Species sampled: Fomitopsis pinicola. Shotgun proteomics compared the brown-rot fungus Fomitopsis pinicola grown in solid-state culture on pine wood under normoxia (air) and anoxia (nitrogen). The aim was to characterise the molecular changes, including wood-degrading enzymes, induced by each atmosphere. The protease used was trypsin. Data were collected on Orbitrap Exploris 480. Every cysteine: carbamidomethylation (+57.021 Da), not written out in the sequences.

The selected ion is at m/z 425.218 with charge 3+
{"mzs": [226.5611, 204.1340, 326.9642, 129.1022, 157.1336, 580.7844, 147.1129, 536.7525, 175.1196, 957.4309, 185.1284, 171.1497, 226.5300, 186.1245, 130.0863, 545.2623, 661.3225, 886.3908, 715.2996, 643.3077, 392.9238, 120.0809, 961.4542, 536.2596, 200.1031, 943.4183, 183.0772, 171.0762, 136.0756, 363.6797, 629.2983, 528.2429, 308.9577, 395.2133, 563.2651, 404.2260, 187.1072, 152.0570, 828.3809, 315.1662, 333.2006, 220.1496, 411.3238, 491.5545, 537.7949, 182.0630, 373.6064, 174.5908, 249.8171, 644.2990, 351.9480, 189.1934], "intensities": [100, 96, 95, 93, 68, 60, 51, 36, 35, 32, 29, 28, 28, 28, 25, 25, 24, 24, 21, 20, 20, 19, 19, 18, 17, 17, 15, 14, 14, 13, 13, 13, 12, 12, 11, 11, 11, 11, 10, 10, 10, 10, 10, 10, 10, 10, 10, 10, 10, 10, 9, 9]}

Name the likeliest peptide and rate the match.
  LAQDERDLEGK, 0.99

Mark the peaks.
147.1129 (y(1)); 204.1340 (y(2)); 961.4542 (y(8)); 545.2623 (y(9)^2); 580.7844 (y(10)^2); 185.1284 (b(2)); 828.3809 (b(7)); 129.1022 (y(1)-H2O); 130.0863 (y(1)-NH3); 186.1245 (y(2)-H2O); 187.1072 (y(2)-NH3); 315.1662 (y(3)-H2O); 536.2596 (y(9)-H2O^2); 536.7525 (y(9)-NH3^2); 157.1336 (a(2))

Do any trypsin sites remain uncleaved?
1 altogether: after R6.

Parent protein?
Elongation factor 2 (FOMPIDRAFT_1023239, S8E972, Fomitopsis schrenkii), residues 307 to 317.

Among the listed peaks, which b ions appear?
b2 and b7.

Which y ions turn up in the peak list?
y1, y2, y8, y9 and y10.